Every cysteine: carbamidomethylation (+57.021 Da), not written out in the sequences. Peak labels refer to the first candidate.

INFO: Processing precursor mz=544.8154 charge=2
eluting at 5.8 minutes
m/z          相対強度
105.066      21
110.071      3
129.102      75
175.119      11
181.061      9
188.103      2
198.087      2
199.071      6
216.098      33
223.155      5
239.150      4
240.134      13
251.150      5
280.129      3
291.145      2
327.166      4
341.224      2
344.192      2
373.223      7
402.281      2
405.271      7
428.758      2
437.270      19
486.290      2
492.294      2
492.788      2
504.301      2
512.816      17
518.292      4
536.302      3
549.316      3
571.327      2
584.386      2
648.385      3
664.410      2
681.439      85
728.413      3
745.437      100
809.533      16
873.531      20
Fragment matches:
175.119 y1
402.281 y3
549.316 y4
648.385 y5
745.437 y6
373.223 y6++
873.531 y7
437.270 y7++
216.098 b2
344.192 b3
584.386 y5-CH4SO
681.439 y6-CH4SO
728.413 y6-NH3
341.224 y6-CH4SO++
809.533 y7-CH4SO
405.271 y7-CH4SO++
428.758 y7-NH3++
492.788 y8-NH3++
198.087 b2-H2O
199.071 b2-NH3
327.166 b3-NH3
188.103 a2
512.816 p-CH4SO++
536.302 p-NH3++
571.327 internal-PVM[Oxidation]VK
Sequence: SQKPVM[Oxidation]VKR
Posterior probability: 0.99
Modified residues: oxidation on M6
Monoisotopic mass: 1087.6172 Da
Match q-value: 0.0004
Protein match: Large ribosomal subunit protein eL28 (RPL28, P46779)
Position in protein: 120-128
Species: Homo sapiens
Neutral mass: 1087.616 Da
Stretches of unproven order: S1-Q2, V7-K8

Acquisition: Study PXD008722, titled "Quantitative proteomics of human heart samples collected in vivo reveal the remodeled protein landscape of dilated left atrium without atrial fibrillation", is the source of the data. Sample organism: Homo sapiens. Recorded for this sample: material: right atrium biopsy; clinical group: mitral valve regurgitation; fraction: 11. The digesting enzyme was trypsin. Tandem mass spectra were obtained on Q Exactive by means of HCD fragmentation.